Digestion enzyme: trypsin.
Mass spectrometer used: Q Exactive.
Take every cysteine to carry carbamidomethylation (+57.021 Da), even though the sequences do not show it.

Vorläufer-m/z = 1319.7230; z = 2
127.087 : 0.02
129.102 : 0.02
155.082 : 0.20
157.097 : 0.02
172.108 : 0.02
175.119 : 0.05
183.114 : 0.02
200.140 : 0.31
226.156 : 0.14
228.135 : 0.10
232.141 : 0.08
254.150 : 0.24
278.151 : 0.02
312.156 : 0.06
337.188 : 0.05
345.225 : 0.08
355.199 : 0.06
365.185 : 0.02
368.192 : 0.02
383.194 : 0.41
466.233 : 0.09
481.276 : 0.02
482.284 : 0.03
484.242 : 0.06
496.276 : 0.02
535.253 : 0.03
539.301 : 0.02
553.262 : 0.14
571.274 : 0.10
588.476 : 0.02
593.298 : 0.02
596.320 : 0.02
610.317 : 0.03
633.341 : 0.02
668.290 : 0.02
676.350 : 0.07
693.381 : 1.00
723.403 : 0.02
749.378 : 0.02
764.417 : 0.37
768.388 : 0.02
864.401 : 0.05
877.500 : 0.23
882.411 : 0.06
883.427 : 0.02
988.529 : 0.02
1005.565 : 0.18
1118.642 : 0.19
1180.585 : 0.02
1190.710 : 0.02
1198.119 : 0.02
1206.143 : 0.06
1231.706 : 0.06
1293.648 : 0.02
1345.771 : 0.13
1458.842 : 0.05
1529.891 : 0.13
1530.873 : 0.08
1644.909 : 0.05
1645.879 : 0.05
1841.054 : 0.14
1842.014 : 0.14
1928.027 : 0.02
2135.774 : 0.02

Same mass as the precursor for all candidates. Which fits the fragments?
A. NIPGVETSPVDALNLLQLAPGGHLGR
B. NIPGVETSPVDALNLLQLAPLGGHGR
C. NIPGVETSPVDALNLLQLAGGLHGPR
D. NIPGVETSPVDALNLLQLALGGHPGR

Pick A, NIPGVETSPVDALNLLQLAPGGHLGR.

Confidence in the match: 99%
Ions assigned: int PG-CO 127.087; int GV-CO 129.102; int PG 155.082; int GV 157.097; y1 175.119; a2 200.140; b2 228.135; y2 232.141; int PGV 254.150; int PVD 312.156; y3 345.225; b4-NH3 365.185; int PGVE 383.194; b5 481.276; y4 482.284; int PGVET 484.242; int PVDAL 496.276; y5 539.301; int PGVETS 571.274; b6-NH3 593.298; y6 596.320; b6 610.317; y7-NH3 676.350; y7 693.381; y8 764.417; y9 877.500; y10-NH3 988.529; y10 1005.565; y11 1118.642; b12 1180.585; y24²⁺ 1206.143; y12 1231.706; b13 1293.648; y13 1345.771; y14 1458.842; y15 1529.891; y16 1644.909; y18 1841.054; b19-H2O 1928.027